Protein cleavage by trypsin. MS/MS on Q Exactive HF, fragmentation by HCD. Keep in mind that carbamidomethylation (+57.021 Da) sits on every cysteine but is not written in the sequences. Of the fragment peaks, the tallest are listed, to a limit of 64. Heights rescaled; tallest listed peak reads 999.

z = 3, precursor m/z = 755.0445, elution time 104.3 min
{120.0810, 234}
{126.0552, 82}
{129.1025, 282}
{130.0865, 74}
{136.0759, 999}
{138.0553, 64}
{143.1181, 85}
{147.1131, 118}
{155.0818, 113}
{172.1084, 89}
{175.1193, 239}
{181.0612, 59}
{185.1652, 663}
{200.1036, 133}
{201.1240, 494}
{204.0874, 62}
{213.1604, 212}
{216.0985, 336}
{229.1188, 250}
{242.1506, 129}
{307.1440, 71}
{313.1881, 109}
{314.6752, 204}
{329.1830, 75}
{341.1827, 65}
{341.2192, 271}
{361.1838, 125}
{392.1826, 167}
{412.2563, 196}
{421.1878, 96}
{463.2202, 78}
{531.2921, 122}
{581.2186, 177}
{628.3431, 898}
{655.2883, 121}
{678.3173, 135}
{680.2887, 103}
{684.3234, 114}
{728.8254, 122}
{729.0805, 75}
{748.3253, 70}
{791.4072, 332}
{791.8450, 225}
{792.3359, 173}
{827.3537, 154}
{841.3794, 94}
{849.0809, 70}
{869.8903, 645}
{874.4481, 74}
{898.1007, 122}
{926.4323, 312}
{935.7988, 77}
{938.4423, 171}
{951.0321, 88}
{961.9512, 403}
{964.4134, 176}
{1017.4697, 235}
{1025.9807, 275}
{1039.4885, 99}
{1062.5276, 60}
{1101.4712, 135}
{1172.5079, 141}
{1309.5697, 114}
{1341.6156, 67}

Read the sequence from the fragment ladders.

Taking the precursor at m/z 755.0445 with its charge of 3+, we get a neutral mass of 2262.112 Da.

y ladder (C-terminus first), start = water + proton (19.018):
y1 147.1131: +128.0953 = K
y2 307.1440: +160.0309 = C(+57.02)
y? 421.1878: +114.0438 = a gap consistent with N, or G + G
y? 581.2186: +160.0308 = C(+57.02)
y? 680.2887: +99.0701 = V
y? 827.3537: +147.0650 = F
y? 964.4134: +137.0597 = H
y? 1101.4712: +137.0578 = H
y? 1172.5079: +71.0367 = A
y? 1309.5697: +137.0618 = H
Going from the last y ion to the whole peptide (MH+): 953.55 = an open gap

b series, N-terminal end first, starting from the mass of a proton (1.007):
b2 213.1604: +212.1531 = a gap (could be L/I + V, in either order)
b3 341.2192: +128.0588 = Q
b4 412.2563: +71.0371 = A

Joining the ladders at b 412.2563 and y 1309.5697: 542.30 = an open gap

Reading, N- to C-terminus: [gap 212.1531]QA[gap 542.30]HAHHFVC[gap 114.0438]CK (unresolved stretches are given as masses).

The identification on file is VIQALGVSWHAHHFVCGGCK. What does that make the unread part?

The gap of 212.1531 is VI, calculated 212.152.
The gap of 542.30 is LGVSW, calculated 542.285.
The gap of 114.0438 is GG, calculated 114.043.
Total: 2262.094 Da calculated, 2262.112 Da from the precursor.

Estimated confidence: secure
Interpreted peaks:
  185.1652 a2
  869.8903 y15^2+
  961.9512 y17^2+
  926.4323 y16^2+
  129.1025 y1-H2O
  1025.9807 y18^2+
  341.2192 b3
  1017.4697 y18-NH3^2+
  120.0810 Imm-F
  791.8450 y13^2+
  213.1604 b2
  412.2563 b4
  581.2186 y5
  964.4134 y8
  827.3537 y7
  1172.5079 y10
  1101.4712 y9
  200.1036 internal QA
  242.1506 internal IQ
  655.2883 y11^2+
  147.1131 y1
  684.3234 y18^3+
  1309.5697 y11
  313.1881 internal IQA
  680.2887 y6
  421.1878 y4
  841.3794 y14^2+
  172.1084 internal QA-CO
  130.0865 y1-NH3
  307.1440 y2
  748.3253 y12^2+